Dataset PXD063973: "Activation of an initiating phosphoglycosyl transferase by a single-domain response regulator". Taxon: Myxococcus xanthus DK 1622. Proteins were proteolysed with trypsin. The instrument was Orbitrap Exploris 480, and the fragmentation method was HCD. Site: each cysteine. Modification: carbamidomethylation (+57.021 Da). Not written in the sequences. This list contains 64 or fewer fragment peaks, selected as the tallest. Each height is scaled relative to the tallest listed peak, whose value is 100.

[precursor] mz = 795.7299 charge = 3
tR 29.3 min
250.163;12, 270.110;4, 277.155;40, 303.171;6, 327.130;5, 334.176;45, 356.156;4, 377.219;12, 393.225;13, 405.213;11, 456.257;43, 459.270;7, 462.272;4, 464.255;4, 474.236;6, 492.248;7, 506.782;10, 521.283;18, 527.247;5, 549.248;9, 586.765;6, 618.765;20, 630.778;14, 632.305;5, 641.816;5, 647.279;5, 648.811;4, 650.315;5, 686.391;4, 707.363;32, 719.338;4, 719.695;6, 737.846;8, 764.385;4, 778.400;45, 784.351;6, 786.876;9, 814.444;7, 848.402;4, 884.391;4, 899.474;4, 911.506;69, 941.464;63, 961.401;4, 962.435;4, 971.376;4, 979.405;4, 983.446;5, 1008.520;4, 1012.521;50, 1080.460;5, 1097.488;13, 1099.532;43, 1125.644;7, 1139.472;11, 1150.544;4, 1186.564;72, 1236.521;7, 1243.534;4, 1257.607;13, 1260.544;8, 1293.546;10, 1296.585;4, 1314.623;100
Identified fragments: int. PGD = 270.11, b4+ = 327.13, y10++ = 456.26, y5+ = 459.27, y11++ = 506.78, b6+ = 527.25, y7+ = 686.39, b9+ = 784.35, y9+ = 814.44, y10+ = 911.51, b11+ = 983.45, b12-NH3+ = 1080.46, b12+ = 1097.49, y12+ = 1125.64, b13-NH3+ = 1243.53, b13+ = 1260.54
Candidate: GPGDSLGAEAQNYLTPGANLGVGAR
Chance of being right: 90%
PTMs: none
Elemental formula: C101H161N31O36
Precursor mass error: -1.8 ppm
Explained intensity: 21%
Protein: Outer membrane beta-barrel domain-containing protein (MXAN_2540, Q1D9B4)
Position in protein: 184-208
Species: Myxococcus xanthus
Further peaks fit a co-eluting peptide: YLGASSAYAWQFAR (2+, m/z 795.89): b2+ = 277.16, b3+ = 334.18, y3+ = 393.23, b4+ = 405.21, b5+ = 492.25, y4+ = 521.28, b7+ = 650.32, y5+ = 707.36, y6+ = 778.40, y7+ = 941.46, y9+ = 1099.53, y10+ = 1186.56, y11+ = 1257.61, y12+ = 1314.62